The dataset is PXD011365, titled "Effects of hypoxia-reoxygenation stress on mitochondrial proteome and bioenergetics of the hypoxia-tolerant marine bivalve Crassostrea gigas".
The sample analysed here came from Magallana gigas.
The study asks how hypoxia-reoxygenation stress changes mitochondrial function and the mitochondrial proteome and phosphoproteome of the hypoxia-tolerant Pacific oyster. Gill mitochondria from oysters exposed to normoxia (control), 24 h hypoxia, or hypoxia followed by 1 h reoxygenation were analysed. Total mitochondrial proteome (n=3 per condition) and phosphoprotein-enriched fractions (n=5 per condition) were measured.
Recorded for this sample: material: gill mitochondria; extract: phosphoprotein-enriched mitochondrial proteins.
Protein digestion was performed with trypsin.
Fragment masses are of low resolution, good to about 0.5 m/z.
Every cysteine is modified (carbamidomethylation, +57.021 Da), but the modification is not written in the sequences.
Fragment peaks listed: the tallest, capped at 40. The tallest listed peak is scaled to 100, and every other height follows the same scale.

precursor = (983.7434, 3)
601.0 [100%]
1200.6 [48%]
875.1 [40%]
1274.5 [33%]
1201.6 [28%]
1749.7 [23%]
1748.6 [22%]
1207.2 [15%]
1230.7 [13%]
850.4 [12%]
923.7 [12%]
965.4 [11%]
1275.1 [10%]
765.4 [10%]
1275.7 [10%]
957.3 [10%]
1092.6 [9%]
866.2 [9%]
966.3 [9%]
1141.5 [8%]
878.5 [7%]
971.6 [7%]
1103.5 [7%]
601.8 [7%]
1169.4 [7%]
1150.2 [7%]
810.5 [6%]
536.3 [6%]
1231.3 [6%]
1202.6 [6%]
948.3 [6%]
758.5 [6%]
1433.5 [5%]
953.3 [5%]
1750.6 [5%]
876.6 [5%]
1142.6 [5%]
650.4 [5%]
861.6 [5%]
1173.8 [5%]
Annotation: 536.3 -> y4+, 601.0 -> y10++, 650.4 -> y5+, 758.5 -> y12++, 765.4 -> y6+, 810.5 -> b13++, 866.2 -> b14-H2O++ or b14-NH3++, 875.1 -> b14++, 878.5 -> y7+, 923.7 -> b15++, 965.4 -> y16-H2O++, 1092.6 -> b18++, 1103.5 -> y9+, 1150.2 -> b19++, 1200.6 -> y10+, 1201.6 -> y10+ isotope, 1207.2 -> b20++, 1433.5 -> b12+, 1748.6 -> b14+, 1749.7 -> b14+ isotope
Candidate sequences:
1) KPDDWDDEMDGEWEPPQIDNPEYK picked at isotope +1 (prob. 90%)
Modifications: none
Matched intensity: 68%
Cleavages seen: 8 of 23